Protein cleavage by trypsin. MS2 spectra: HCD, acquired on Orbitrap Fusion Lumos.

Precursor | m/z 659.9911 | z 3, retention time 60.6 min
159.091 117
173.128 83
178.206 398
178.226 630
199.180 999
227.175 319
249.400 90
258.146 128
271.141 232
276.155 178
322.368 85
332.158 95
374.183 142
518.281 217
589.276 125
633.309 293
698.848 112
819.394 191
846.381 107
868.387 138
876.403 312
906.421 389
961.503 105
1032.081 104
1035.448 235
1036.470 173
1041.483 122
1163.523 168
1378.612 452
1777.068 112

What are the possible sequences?
  LIMK(gg)SQQESWDLEEK 99%

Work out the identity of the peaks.
159.091 = W immonium, 199.180 = a2, 227.175 = b2, 258.146 = y2-H2O, 276.155 = y2, 374.183 = internal MK(gg), 518.281 = y4, 589.276 = internal MK(gg)SQ, 633.309 = y5, 819.394 = y6, 876.403 = y13 2+, 906.421 = y7, 1163.523 = y9, 1378.612 = y11

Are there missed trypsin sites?
The peptide contains none.

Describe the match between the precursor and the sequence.
The m/z calculates to 659.9911, so the error is +0.1 ppm.